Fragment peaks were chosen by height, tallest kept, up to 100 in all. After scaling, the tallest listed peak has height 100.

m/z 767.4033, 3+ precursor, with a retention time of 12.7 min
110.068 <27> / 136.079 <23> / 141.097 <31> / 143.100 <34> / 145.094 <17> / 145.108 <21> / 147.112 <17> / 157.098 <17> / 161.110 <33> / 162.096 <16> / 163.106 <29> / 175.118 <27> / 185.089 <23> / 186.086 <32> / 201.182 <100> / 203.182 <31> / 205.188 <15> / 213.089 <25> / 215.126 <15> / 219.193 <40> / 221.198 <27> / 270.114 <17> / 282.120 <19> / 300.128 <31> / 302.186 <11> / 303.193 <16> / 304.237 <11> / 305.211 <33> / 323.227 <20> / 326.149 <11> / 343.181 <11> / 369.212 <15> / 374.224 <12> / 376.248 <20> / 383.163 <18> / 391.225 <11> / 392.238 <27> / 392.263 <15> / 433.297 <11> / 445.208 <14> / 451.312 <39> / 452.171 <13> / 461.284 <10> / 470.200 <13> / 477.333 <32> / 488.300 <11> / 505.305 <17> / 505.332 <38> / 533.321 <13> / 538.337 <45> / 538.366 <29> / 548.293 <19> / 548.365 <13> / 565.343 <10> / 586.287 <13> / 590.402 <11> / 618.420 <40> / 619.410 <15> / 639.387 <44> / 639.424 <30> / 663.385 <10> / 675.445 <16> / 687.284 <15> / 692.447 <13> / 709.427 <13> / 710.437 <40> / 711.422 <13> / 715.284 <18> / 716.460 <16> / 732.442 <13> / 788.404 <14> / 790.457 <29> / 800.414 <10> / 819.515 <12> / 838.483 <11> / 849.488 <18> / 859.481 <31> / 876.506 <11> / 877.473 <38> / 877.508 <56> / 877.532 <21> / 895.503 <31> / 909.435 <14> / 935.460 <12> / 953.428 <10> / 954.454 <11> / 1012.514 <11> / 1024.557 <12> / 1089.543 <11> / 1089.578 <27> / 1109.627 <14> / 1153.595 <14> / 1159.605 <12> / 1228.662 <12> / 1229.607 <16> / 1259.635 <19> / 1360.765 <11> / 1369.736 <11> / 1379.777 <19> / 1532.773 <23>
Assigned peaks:
mz,ion
305.211,intact tag
392.238,b(1)
451.312,y(1)
477.333,a(2)
505.332,b(2)
618.420,b(3)
639.387,y(3)
675.445,b(4)
710.437,y(4)
838.483,y(5)
859.481,b(6)-NH3
876.506,b(6)
877.508,y(6)-H2O
895.503,y(6)
1024.557,y(7)
1259.635,b(10)-NH3
Peptide call: (+304.21)-SLLGNSPDSTEGQATSK(+304.21)
Confidence: 0.99
Modifications: an iTRAQ 8-plex tag on the N-terminus and an iTRAQ 8-plex tag on K17; Formula: C82[13C]14H162N26[15N]2O36; Theoretical neutral mass: 2299.2117 Da; Error: -10.3 ppm; Matched intensity: 23%; Bond coverage: 11 of 16; Taxon: Arachis hypogaea

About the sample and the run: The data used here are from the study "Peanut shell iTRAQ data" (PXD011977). In terms of species, the sample is from Arachis hypogaea. Sample conditions: run type: fraction series; material: shell; extract: high-pH reversed-phase peptide fraction; itraq channels: mixed treatment conditions. The peptides come from proteins digested with trypsin. Mass spectrometer: TripleTOF 5600.